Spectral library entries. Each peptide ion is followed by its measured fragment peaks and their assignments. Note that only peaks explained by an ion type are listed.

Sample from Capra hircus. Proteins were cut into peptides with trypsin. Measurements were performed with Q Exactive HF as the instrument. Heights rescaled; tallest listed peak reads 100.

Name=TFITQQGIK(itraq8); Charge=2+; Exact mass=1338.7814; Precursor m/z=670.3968
#M/Z|relative abundance (%)|Ion
101.071|12.7|imm. Q
186.088|2.6|QG internal
197.129|4.1|IT-18 internal
212.103|4.2|TQ-18 internal
215.140|10.4|IT internal
221.129|100.0|a2
230.114|14.1|TQ internal
233.165|4.2|FI-28 internal
249.124|63.8|b2
257.125|2.7|QQ internal
261.160|1.8|FI internal
344.197|4.7|b3-18
362.208|6.5|b3
415.195|2.0|TQQG internal
445.247|2.9|b4-18
451.314|41.8|y1
463.261|3.6|b4
564.401|7.4|y2
621.420|24.8|y3
731.469|3.8|y4-18
732.454|11.7|y4-17
749.474|5.8|y4
860.506|5.1|y5-17
877.529|1.9|y5
978.581|5.2|y6
Confidence: 0.99

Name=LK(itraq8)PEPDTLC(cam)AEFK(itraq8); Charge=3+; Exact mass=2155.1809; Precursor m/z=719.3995
#M/Z|relative abundance (%)|Ion
133.043|32.6|imm. C(cam)
296.124|58.4|PDT-18 internal
305.210|57.0|cleaved tag
314.135|80.2|PDT internal
361.118|22.0|C(cam)AE internal
427.216|18.0|PDTL internal
433.303|19.1|y1-18
439.183|16.2|PEPD internal
451.315|92.6|y1
529.363|100.0|b2-17
543.307|8.6|b7^2+
546.389|40.9|b2
598.384|78.5|y2
709.417|12.5|y3-18
727.428|41.5|y3
772.483|29.9|b4
798.462|50.0|y4
958.488|43.3|y5
1071.580|13.6|y6
Confidence: 0.99